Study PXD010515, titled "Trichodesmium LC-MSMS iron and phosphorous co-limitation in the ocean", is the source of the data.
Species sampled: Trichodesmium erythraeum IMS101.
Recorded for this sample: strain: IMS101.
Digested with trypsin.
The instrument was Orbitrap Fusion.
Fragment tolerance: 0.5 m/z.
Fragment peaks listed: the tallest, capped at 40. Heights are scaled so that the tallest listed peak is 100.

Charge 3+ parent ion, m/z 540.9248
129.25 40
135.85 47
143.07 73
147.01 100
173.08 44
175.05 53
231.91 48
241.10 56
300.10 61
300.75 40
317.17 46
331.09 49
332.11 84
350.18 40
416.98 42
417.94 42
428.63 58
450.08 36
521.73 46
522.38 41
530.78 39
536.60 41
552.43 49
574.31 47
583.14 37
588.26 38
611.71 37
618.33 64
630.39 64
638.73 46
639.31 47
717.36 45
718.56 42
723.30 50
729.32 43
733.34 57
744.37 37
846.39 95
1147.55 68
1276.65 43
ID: SSGIESDVEEEKPSK
Certainty: confident
Modified residues: none
Calculated mass: 1619.7526 Da
Error: -0.0 ppm
Share of listed intensity explained: 31%
From protein: Tetratricopeptide TPR_2 (Tery_3314, Q10ZA6)
Measured neutral mass: 1619.753 Da
Residues the ladder does not order: G3-I4, D7-V8, E11-K12, P13-K15
Identified fragments: y1 or a2 (147.01), b2 (175.05), y3 (331.09), y9^2 (530.78), y10^2 (574.31), y5 (588.26), y11^2 (638.73), y6 (717.36), y7 (846.39), y10 (1147.55), y11 (1276.65)